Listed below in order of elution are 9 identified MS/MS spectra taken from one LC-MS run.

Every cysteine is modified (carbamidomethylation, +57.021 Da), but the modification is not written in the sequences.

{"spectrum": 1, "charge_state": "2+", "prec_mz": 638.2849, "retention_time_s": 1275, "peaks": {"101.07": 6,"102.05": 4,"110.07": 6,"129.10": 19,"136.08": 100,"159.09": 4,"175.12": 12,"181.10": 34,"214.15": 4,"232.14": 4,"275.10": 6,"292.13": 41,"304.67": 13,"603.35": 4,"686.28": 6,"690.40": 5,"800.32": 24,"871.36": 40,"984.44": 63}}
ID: YQLANCYMGR
Probability correct: 0.99
Modified residues: only the fixed ones | Matched intensity: 76% | Backbone bonds with an ion: 6 of 9 | Precursor neutral mass: 1274.555 Da
Peak identities: Imm-Q 101.07 | Imm-Y 136.08 | y1+ 175.12 | y2+ 232.14 | b2-NH3+ 275.10 | b2+ 292.13 | y5+ 686.28 | y6+ 800.32 | y7+ 871.36 | y8+ 984.44

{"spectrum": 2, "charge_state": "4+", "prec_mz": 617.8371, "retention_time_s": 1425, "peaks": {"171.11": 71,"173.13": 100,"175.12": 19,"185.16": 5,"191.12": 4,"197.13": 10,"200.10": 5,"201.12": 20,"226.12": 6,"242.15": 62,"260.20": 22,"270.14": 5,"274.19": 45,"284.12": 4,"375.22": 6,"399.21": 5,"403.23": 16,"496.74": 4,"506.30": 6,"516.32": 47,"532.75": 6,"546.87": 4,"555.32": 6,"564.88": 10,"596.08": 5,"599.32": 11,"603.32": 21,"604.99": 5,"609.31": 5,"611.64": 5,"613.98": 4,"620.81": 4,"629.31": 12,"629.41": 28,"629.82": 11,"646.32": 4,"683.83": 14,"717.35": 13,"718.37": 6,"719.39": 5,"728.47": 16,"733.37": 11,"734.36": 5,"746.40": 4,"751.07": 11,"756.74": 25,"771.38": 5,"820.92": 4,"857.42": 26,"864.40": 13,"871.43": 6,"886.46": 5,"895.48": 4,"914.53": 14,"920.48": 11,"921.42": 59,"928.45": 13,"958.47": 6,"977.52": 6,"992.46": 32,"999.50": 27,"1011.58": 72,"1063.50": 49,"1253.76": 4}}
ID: SLNQRFPDKENKPGEVILEVR
Probability correct: 0.99
Modified residues: none | Matched intensity: 40% | Backbone bonds with an ion: 13 of 20 | Precursor neutral mass: 2467.319 Da
Peak identities: a2+ 173.13 | y1+ 175.12 | b2+ 201.12 | y2+ 274.19 | int PGE 284.12 | int NQR 399.21 | y3+ 403.23 | y9++ 506.30 | y4+ 516.32 | y20++++ 596.08 | b5+ 599.32 | b16+++ 613.98 | y6+ 728.47 | b6+ 746.40 | y19+++ 756.74 | y8+ 914.53 | b16++ 920.48 | b8+ 958.47 | y9+ 1011.58
Further peaks fit a co-eluting peptide: AVAAGM[Oxidation]NPMDLK [z=2] - b2+ 171.11 | b3+ 242.15 | y2+ 260.20 | y3+ 375.22 | y5+ 603.32 | y6+ 717.35 | y7+ 864.40 | y8+ 921.42 | y9+ 992.46

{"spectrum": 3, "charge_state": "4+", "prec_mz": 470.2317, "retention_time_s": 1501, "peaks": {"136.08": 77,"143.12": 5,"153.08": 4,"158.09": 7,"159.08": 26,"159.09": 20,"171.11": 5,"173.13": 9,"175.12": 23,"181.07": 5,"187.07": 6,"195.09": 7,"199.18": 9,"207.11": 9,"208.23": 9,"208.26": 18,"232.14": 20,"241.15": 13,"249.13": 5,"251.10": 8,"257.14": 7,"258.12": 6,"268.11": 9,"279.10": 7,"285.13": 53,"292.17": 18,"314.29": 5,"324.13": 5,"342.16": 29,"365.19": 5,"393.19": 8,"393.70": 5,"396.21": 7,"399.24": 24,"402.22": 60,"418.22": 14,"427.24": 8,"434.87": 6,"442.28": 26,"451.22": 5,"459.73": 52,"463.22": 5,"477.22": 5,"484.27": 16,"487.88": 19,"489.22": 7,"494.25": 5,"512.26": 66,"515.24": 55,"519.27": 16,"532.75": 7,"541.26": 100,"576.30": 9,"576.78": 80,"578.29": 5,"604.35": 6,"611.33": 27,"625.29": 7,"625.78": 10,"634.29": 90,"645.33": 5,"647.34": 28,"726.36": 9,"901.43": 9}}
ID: FHGLGVDAYDRQTWGR
Probability correct: 0.99
Modified residues: none | Matched intensity: 72% | Backbone bonds with an ion: 12 of 15 | Precursor neutral mass: 1876.898 Da
Peak identities: Imm-Y 136.08 | int GL-CO 143.12 | y1-NH3+ 158.09 | int DA-CO 159.08 | Imm-W 159.09 | int GL 171.11 | y1+ 175.12 | int DA 187.07 | int HG 195.09 | y2+ 232.14 | int YD-CO 251.10 | a2+ 257.14 | int YD 279.10 | b2+ 285.13 | b3+ 342.16 | int HGLG 365.19 | y6-NH3++ 393.70 | y6++ 402.22 | y3+ 418.22 | y7-NH3++ 451.22 | y7++ 459.73 | a5+ 484.27 | b5-H2O+ 494.25 | b5+ 512.26 | y4+ 519.27 | y8-NH3++ 532.75 | y8++ 541.26 | y9++ 576.78 | b6+ 611.33 | y10-H2O++ 625.29 | y10-NH3++ 625.78 | y10++ 634.29 | b7+ 726.36 | y7-NH3+ 901.43

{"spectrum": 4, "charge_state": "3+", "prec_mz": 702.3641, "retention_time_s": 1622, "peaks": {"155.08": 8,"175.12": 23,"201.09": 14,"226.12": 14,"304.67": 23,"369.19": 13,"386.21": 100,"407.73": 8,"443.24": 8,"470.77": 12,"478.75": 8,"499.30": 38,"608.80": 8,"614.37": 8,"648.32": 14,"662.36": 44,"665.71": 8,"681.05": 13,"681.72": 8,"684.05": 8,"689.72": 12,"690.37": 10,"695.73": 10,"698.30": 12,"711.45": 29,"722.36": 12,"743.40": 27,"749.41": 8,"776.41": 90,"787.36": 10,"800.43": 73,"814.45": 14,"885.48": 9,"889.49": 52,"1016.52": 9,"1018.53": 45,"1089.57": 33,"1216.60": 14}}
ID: TREKVEAAMAELNYIPNR
Probability correct: 0.99
Modified residues: none | Matched intensity: 67% | Backbone bonds with an ion: 12 of 17 | Precursor neutral mass: 2104.070 Da
Peak identities: y1+ 175.12 | int EA 201.09 | b3-H2O+ 369.19 | y3+ 386.21 | b7++ 407.73 | b8++ 443.24 | y4+ 499.30 | b11++ 608.80 | b5+ 614.37 | y5+ 662.36 | b13++ 722.36 | b6+ 743.40 | y6+ 776.41 | b7+ 814.45 | b8+ 885.48 | y7+ 889.49 | b9+ 1016.52 | y8+ 1018.53 | y9+ 1089.57 | b11+ 1216.60

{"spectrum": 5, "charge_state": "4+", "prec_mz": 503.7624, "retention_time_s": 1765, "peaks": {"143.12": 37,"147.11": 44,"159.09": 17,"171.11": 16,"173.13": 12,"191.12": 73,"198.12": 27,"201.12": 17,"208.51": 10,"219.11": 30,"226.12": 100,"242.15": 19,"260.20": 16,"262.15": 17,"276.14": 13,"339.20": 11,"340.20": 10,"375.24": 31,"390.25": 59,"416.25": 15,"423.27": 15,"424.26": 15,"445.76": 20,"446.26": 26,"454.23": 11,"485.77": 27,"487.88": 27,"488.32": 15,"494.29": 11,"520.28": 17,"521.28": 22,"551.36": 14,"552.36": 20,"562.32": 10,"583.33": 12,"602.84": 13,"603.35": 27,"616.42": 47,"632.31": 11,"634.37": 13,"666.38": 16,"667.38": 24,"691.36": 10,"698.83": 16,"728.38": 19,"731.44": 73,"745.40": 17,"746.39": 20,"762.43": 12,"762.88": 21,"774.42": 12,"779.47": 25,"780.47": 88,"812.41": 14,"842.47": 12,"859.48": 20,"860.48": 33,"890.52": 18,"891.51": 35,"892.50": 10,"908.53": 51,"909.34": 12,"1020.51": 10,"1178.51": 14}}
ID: FAGLVKDFNCEDIISRK
Probability correct: 0.99
Modified residues: only the fixed ones | Matched intensity: 30% | Backbone bonds with an ion: 11 of 16 | Precursor neutral mass: 2011.020 Da
Peak identities: y1+ 147.11 | a2+ 191.12 | b2+ 219.11 | int AGL 242.15 | b3+ 276.14 | y3+ 390.25 | y5+ 616.42 | y11++ 698.83 | y6+ 731.44 | y12++ 762.88 | y13++ 812.41 | y7-H2O+ 842.47 | y7+ 860.48 | y8+ 1020.51

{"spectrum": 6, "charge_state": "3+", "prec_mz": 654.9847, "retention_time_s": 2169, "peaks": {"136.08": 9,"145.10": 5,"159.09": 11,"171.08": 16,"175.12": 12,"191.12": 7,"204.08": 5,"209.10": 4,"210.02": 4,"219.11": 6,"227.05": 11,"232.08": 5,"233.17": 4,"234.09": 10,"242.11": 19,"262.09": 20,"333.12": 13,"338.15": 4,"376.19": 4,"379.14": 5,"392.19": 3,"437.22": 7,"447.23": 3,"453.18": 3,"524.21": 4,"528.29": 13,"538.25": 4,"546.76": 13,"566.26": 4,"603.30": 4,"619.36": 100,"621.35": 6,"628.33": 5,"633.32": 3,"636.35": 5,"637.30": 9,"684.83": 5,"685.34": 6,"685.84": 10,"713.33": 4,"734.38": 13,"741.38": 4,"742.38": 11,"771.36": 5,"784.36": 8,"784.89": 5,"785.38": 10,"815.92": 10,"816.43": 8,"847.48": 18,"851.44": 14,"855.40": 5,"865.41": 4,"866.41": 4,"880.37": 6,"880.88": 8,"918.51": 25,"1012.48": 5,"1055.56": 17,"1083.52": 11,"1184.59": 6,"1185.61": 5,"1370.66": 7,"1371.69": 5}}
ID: TCAFIDAEHALDPIYAR
Probability correct: 0.99
Modified residues: only the fixed ones | Matched intensity: 61% | Backbone bonds with an ion: 11 of 16 | Precursor neutral mass: 1961.932 Da
Peak identities: Imm-Y 136.08 | y1+ 175.12 | int AF-CO 191.12 | int CA-CO 204.08 | int HA 209.10 | int AF 219.11 | int CA 232.08 | a2+ 234.09 | b2+ 262.09 | b3+ 333.12 | int AEH 338.15 | int FID 376.19 | int CAF 379.14 | y3-NH3+ 392.19 | int HALD 437.22 | int AFID 447.23 | int DAEH 453.18 | y9++ 528.29 | y5+ 619.36 | y11++ 628.33 | y12++ 685.84 | y6+ 734.38 | y13++ 742.38 | y14++ 815.92 | y7+ 847.48 | y15++ 851.44 | y8+ 918.51 | y9+ 1055.56 | y12+ 1370.66

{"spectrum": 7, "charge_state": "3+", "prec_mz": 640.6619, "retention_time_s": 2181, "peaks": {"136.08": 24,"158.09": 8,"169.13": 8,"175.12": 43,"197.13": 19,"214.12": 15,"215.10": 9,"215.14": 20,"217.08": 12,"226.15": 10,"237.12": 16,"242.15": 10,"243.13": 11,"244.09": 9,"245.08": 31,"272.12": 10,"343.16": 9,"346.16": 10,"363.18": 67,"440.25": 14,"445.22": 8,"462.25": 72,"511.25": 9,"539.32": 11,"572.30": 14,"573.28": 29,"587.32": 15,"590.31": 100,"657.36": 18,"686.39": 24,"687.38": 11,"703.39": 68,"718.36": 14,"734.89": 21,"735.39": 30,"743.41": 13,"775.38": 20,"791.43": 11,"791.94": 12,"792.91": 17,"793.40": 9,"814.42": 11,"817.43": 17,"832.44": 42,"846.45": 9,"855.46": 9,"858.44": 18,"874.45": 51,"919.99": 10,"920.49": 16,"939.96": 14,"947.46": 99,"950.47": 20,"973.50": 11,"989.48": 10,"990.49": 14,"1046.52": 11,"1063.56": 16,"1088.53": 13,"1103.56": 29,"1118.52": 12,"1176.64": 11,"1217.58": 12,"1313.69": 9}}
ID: VPKDVFMGVDELQVGMR
Probability correct: 0.99
Modified residues: none | Matched intensity: 67% | Backbone bonds with an ion: 13 of 16 | Precursor neutral mass: 1918.964 Da
Peak identities: y1-NH3+ 158.09 | a2+ 169.13 | y1+ 175.12 | b2+ 197.13 | int DV 215.10 | int EL-CO 215.14 | int DE-CO 217.08 | int PK 226.15 | int LQ 242.15 | int EL 243.13 | int DE 245.08 | int GVD 272.12 | y3-NH3+ 346.16 | y3+ 363.18 | b4+ 440.25 | y4-NH3+ 445.22 | y4+ 462.25 | b5+ 539.32 | y5-NH3+ 573.28 | int PKDVF 587.32 | y5+ 590.31 | b6+ 686.39 | y6+ 703.39 | int PKDVFM 718.36 | y7-H2O+ 814.42 | b7+ 817.43 | y7+ 832.44 | a8+ 846.45 | b8+ 874.45 | y8+ 947.46 | y9+ 1046.52 | y10+ 1103.56 | b11+ 1217.58

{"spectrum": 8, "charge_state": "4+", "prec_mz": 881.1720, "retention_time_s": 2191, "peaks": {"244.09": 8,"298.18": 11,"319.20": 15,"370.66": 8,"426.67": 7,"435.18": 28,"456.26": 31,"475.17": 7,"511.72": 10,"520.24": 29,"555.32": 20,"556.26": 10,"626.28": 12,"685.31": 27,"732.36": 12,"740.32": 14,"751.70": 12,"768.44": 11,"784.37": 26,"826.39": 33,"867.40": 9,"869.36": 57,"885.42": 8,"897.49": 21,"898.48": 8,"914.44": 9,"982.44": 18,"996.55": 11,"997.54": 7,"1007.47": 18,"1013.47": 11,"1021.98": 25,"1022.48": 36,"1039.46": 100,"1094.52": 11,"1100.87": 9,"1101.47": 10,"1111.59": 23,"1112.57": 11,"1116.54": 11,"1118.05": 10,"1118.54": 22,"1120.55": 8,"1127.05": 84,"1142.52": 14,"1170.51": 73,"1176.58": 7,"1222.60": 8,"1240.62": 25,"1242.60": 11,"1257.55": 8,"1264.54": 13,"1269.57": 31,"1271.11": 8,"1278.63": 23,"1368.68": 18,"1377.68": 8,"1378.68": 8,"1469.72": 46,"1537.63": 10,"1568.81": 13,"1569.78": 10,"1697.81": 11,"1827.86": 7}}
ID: HISCQNEIGMVPISEEEVTQEDVENVVHTAK
Probability correct: 0.99
Modified residues: only the fixed ones | Matched intensity: 73% | Backbone bonds with an ion: 19 of 30 | Precursor neutral mass: 3520.659 Da
Peak identities: int NE 244.09 | int PIS 298.18 | y3+ 319.20 | b6++ 370.66 | b7-NH3++ 426.67 | b7++ 435.18 | y4+ 456.26 | int SEEE 475.17 | b9-NH3++ 511.72 | b9++ 520.24 | y5+ 555.32 | b5+ 626.28 | int PISEEE 685.31 | b6+ 740.32 | y20+++ 751.70 | y7+ 768.44 | b7+ 869.36 | y8+ 897.49 | b8+ 982.44 | y9+ 996.55 | y18-NH3++ 1013.47 | y18++ 1021.98 | y18++ isotope 1022.48 | b9+ 1039.46 | y10+ 1111.59 | y20-H2O++ 1118.05 | y20-NH3++ 1118.54 | y20++ 1127.05 | b10+ 1170.51 | y21++ 1176.58 | y11-H2O+ 1222.60 | y11+ 1240.62 | b11+ 1269.57 | y12+ 1368.68 | y13+ 1469.72 | y14+ 1568.81

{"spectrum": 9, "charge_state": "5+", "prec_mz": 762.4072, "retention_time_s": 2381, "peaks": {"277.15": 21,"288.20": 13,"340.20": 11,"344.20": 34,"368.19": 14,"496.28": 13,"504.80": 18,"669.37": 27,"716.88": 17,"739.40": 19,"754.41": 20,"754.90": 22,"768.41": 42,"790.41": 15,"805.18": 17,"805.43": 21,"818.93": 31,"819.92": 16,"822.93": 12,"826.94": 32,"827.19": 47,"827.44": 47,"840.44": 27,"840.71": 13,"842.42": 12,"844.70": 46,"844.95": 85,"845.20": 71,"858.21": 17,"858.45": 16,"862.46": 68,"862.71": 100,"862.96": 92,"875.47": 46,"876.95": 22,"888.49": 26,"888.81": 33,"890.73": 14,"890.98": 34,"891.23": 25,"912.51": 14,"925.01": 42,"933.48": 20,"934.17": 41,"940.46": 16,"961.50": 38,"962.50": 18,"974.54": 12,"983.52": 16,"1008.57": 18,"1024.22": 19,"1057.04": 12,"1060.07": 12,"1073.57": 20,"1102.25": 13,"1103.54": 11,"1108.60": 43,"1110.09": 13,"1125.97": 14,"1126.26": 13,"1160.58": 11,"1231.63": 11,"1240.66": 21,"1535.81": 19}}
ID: FTIAASFGNVHGVYKPGNVVLTPTILRDSQEYVSK
Probability correct: 0.90
Modified residues: none | Matched intensity: 26% | Backbone bonds with an ion: 13 of 34 | Precursor neutral mass: 3807.000 Da
Peak identities: b3-H2O+ 344.20 | y6-H2O++ 368.19 | y4+ 496.28 | y11++ 669.37 | y20+++ 739.40 | y13++ 768.41 | y14++ 818.93 | y15++ 875.47 | y24+++ 888.49 | y16++ 925.01 | y25+++ 934.17 | y17++ 974.54 | y28+++ 1024.22 | y19++ 1060.07 | y30+++ 1102.25 | y20++ 1108.60 | y13+ 1535.81

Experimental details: enzyme=trypsin. Fragmentation: HCD; instrument: Q Exactive.